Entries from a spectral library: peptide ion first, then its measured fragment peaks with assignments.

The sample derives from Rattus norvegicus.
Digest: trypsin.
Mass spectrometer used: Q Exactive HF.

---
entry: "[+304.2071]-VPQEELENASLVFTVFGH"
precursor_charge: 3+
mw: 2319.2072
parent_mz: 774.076
mz_array: [110.071, 115.087, 120.081, 156.077, 158.092, 173.128, 186.087, 195.088, 197.128, 201.123, 213.098, 215.139, 226.082, 226.119, 241.082, 243.134, 244.093, 255.109, 259.092, 305.214, 330.181, 338.133, 348.192, 348.257, 355.161, 357.176, 360.167, 376.288, 403.280, 404.283, 429.247, 451.320, 459.235, 467.176, 484.204, 518.362, 530.297, 560.283, 597.287, 601.400, 629.396, 707.352, 726.331, 758.437, 806.419, 859.478, 870.453, 886.475, 887.479, 911.411, 919.503, 1000.563, 1006.536, 1077.574, 1129.607, 1191.614, 1314.686, 1320.660, 1366.682, 1384.693, 1386.797, 1389.809, 1451.770, 1546.932]
intensity_array: [9, 4, 11, 24, 3, 2, 4, 3, 3, 3, 20, 4, 3, 9, 3, 7, 3, 4, 8, 5, 6, 4, 4, 3, 14, 2, 25, 10, 6, 100, 3, 7, 8, 3, 11, 6, 3, 11, 3, 4, 38, 20, 4, 42, 13, 3, 3, 3, 74, 3, 6, 18, 13, 5, 11, 5, 24, 3, 3, 3, 9, 6, 3, 27]
annotation: ["immonium H", null, "immonium F", "y1", "int. NA-28", "int. SL-28", "int. NA", "y2-18", null, "int. SL", "y2", "int. EL-28", "int. EN-18", "int. PQ", "int. EE-18", "int. EL", "int. EN", null, "int. EE", "intact tag", "int. VFT-18", null, "int. VFT", null, "int. PQE", "int. LEN", "y3", "a1", null, "b1", null, null, "y4", null, "int. PQEE", null, null, "y5", "int. PQEEL", "a3", "b3", "y6", "int. PQEELE", "b4", "y7", "a5", "b5-17", null, "b5", null, "y8", "b6", "y9", "y10", "b7", "y11", "b9", "y12", null, "b10-17", null, null, null, null]
Reliability: very strong

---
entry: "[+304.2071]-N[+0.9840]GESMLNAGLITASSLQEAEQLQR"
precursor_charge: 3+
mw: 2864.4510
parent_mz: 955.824
mz_array: [158.092, 175.119, 186.087, 197.128, 215.139, 228.134, 242.150, 243.109, 258.108, 303.178, 329.146, 348.257, 356.193, 416.262, 420.241, 451.320, 544.320, 552.769, 581.280, 606.305, 673.363, 675.327, 693.337, 744.400, 796.383, 806.367, 824.378, 855.430, 873.443, 909.466, 919.451, 937.462, 983.490, 984.476, 1001.501, 1051.504, 1105.518, 1114.586, 1122.542, 1134.542, 1151.568, 1162.537, 1179.563, 1201.617, 1247.628, 1264.654, 1270.632, 1275.622, 1288.650, 1292.648, 1341.669, 1359.687, 1405.732, 1442.717, 1460.735, 1471.744, 1506.779, 1555.803, 1559.807, 1573.818, 1743.924, 2706.321, 2709.332, 2866.466]
intensity_array: [3, 17, 11, 5, 5, 9, 4, 6, 3, 12, 4, 4, 4, 10, 17, 4, 18, 3, 4, 12, 14, 14, 24, 27, 7, 24, 75, 3, 28, 4, 6, 73, 5, 11, 41, 41, 7, 26, 87, 5, 3, 27, 100, 32, 5, 7, 8, 9, 57, 44, 5, 34, 13, 9, 61, 3, 9, 4, 4, 20, 4, 3, 3, 6]
annotation: ["y1-17", "y1", "int. NA", "int. IT-18", "int. IT", "int. LN", "int. LQ", "int. NAG", "int. QE", "y2", "int. QEA", null, "int. LNAG", "y3", "b1", null, "y4", null, null, "b3", "y5", "b4-18", "b4", "y6", "a5", "b5-18", "b5", "y7-18", "y7", "a6", "b6-18", "b6", "y8-18", "y8-17", "y8", "b7", "b8-17", "y9", "b8", null, "a9", "b9-17", "b9", "y10", null, "a10", "y11-18", "b10-17", "y11", "b10", "y12-18", "y12", "b11", "y13-18", "y13", null, "b12", "y14-18", "b13-18", "y14", "y16", null, null, null]
Reliability: very strong

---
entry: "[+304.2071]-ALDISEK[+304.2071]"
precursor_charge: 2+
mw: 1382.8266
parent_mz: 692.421
mz_array: [110.071, 120.081, 136.076, 138.055, 169.133, 175.119, 179.170, 213.087, 230.170, 232.177, 233.180, 305.215, 312.156, 314.135, 323.225, 348.257, 376.252, 388.288, 390.304, 418.299, 432.270, 440.283, 451.320, 489.336, 545.354, 548.373, 550.388, 562.352, 580.363, 604.363, 619.341, 633.427, 661.421, 667.395, 683.416, 687.446, 689.455, 717.447, 732.458, 780.479, 801.488, 804.479, 847.451, 895.505, 905.527, 915.513, 916.518, 933.522, 944.538, 951.534, 990.521, 998.550, 1008.590, 1079.629, 1151.663, 1154.671, 1205.681, 1208.696, 1222.697, 1226.711, 1253.701, 1342.730, 1383.758, 1383.834]
intensity_array: [20, 4, 3, 2, 3, 5, 3, 2, 15, 5, 10, 17, 2, 2, 17, 8, 18, 7, 3, 7, 4, 3, 34, 9, 4, 3, 7, 6, 9, 41, 2, 2, 6, 20, 3, 5, 2, 16, 12, 19, 3, 10, 2, 11, 2, 3, 5, 10, 3, 4, 2, 2, 10, 8, 6, 6, 9, 8, 76, 82, 3, 2, 5, 100]
annotation: [null, null, null, null, null, null, null, null, null, null, null, "intact tag", null, null, null, "a1", "b1", null, null, null, null, null, "y1", "b2", null, null, null, "y2-18", "y2", "b3", null, null, null, "y3", "p-18^2", null, "a4", "b4", null, "y4", null, "b5", null, "y5", "a6", "b6-18", null, "b6", null, null, null, null, "y6", null, null, null, null, null, null, null, null, null, null, "p"]
Reliability: very strong

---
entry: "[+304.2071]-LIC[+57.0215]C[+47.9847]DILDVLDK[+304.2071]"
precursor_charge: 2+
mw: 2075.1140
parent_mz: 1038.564
mz_array: [120.081, 138.055, 176.160, 178.166, 204.086, 230.170, 232.177, 248.194, 304.231, 305.214, 348.256, 388.289, 390.303, 392.246, 417.295, 418.298, 450.317, 451.320, 503.388, 530.378, 531.382, 540.142, 548.335, 565.343, 566.347, 576.331, 600.404, 643.445, 661.419, 663.418, 669.425, 678.429, 679.431, 689.415, 690.411, 691.413, 733.454, 734.455, 760.435, 777.498, 778.499, 787.424, 799.310, 842.404, 874.457, 875.459, 875.513, 892.526, 893.526, 956.432, 957.433, 988.598, 997.578, 1006.610, 1016.596, 1042.522, 1070.518, 1074.585, 1119.695, 1216.721, 1234.721, 1298.628, 1385.710]
intensity_array: [2, 2, 1, 1, 1, 5, 5, 1, 1, 18, 3, 8, 19, 1, 4, 100, 2, 43, 6, 4, 82, 1, 2, 1, 33, 1, 3, 2, 1, 8, 2, 2, 43, 1, 2, 45, 2, 41, 16, 1, 28, 1, 1, 2, 1, 26, 2, 2, 47, 1, 30, 2, 4, 50, 3, 5, 5, 1, 20, 2, 28, 1, 2]
annotation: [null, null, null, null, null, null, null, null, null, "intact tag", null, null, "a1", null, null, "b1", null, "y1", "a2", null, "b2", "int. IC[+57.0215]C[+47.9847]D", "y2-18", null, "y2", null, null, null, "y3-18", "a3", null, null, "y3", null, null, "b3", null, null, null, null, "y4", null, null, "b4", null, null, "y5-18", null, "y5", null, "b5", "y6-18", null, "y6", null, "a6", "b6", null, "y7", "y8-18", "y8", "b8", "y9"]
Reliability: strong